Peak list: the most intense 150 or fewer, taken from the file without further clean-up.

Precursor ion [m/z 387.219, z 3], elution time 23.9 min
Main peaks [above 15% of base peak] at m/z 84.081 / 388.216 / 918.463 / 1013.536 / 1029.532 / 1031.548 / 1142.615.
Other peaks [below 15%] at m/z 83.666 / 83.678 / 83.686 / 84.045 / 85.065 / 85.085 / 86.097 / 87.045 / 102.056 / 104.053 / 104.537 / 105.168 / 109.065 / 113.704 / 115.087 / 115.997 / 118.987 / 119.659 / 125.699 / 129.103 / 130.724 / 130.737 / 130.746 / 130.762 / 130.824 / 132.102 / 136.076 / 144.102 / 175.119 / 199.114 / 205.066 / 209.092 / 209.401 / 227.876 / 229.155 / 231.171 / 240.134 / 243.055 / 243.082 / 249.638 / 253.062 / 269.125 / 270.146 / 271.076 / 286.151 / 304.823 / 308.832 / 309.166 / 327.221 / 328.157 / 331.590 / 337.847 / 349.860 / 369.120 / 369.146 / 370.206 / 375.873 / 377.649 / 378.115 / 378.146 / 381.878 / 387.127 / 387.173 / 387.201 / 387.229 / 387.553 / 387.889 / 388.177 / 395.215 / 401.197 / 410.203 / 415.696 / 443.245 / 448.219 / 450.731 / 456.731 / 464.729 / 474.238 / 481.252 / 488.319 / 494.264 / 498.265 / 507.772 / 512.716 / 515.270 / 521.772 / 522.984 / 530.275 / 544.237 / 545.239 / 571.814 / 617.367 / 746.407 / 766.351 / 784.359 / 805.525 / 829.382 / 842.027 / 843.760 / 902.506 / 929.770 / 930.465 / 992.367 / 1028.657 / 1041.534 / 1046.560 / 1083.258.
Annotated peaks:
ion	m/z
y1	132.102
y2	231.171
y4	488.319
y5	617.367
y6	746.407
y7	902.506
y8	1031.548
y7-NH3^2	443.245
y8-H2O	1013.536
b2-H2O	240.134
b3-NH3^2	199.114
b5-NH3^2	328.157
b7-NH3^2	456.731
internal ER	286.151
internal ETR	387.201
internal EREE	544.237
Imm-E-H2O	84.045
Imm-K-NH3	84.081
Imm-L/I	86.097
Imm-E	102.056
Imm-K-NH3 iso1	85.085
internal EREE iso1	545.239
Assignment: KEREETRVL (confidence 99%)
Mods: none; Protein: Methionine synthase (MTR, Q99707); Position in protein: 753-761; Species: Homo sapiens; Observed mass: 1158.635 Da; Order not shown by the fragments: T6-R7

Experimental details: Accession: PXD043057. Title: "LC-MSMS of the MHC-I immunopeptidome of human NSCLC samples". The material is from Homo sapiens. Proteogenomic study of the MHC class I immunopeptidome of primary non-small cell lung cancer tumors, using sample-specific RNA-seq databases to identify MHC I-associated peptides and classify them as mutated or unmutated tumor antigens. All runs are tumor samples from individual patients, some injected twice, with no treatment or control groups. Sample conditions: material: lung tumor tissue; clinical group: non-small cell lung carcinoma; extract: MHC class I immunoprecipitation (W6/32), eluted peptides. Keep in mind that nobody digested this sample with a protease before measuring it. Spectrometer: orbitrap.